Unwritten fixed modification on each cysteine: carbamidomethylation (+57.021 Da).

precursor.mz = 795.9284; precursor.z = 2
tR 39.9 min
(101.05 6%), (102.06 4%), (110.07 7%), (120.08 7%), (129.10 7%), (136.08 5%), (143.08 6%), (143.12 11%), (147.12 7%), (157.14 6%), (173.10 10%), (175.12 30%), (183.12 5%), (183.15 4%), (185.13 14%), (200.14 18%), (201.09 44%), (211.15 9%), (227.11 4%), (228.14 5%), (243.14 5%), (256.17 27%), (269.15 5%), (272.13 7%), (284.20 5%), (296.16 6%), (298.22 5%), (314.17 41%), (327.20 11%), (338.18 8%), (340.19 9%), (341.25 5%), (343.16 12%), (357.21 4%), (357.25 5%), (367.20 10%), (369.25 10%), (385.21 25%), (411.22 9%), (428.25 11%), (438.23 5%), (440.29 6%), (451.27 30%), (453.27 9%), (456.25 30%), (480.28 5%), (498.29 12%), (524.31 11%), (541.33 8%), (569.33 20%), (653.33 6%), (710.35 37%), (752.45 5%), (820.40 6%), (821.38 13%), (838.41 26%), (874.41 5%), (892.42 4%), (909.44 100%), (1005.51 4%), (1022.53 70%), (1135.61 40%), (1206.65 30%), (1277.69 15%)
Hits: {"AELAALIAQGSDLYR": "almost certain, 99%"}
Modifications: none; Chemical formula: C70H115N19O23; Precursor mass error: +0.6 ppm; Explained intensity: 68%; Bonds covered: 11 of 14; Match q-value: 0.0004; Observed mass: 1589.842 Da
Annotation: 136.08 -> imm(Y), 201.09 -> b2, 256.17 -> internal LAA, 296.16 -> b3-H2O, 314.17 -> b3, 338.18 -> y2, 357.21 -> a4, 367.20 -> b4-H2O, 369.25 -> internal LAAL, 385.21 -> b4, 428.25 -> a5, 438.23 -> b5-H2O, 451.27 -> y3, 456.25 -> b5, 541.33 -> a6, 569.33 -> b6, 653.33 -> y5, 710.35 -> y6, 820.40 -> y7-H2O, 821.38 -> y7-NH3, 838.41 -> y7, 892.42 -> y8-NH3, 909.44 -> y8, 1022.53 -> y9, 1135.61 -> y10, 1206.65 -> y11, 1277.69 -> y12

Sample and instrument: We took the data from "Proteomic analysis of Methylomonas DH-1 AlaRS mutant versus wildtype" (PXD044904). The sample was obtained from Methylomonas sp. Cell lysate proteins (100 µg) in TEAB reduced with DTT, alkylated with IAA, trypsin-digested, desalted on Oasis HLB; nanoLC on PepMap C18 50 cm, 130 min gradient; Q Exactive Plus positive mode, data-dependent top 12. Recorded for this sample: strain: DH-1; material: cells; medium: nitrate mineral salts medium with 20% methane. Digestion of the proteins employed trypsin. For these measurements the instrument was Q Exactive Plus and fragmentation was done by HCD.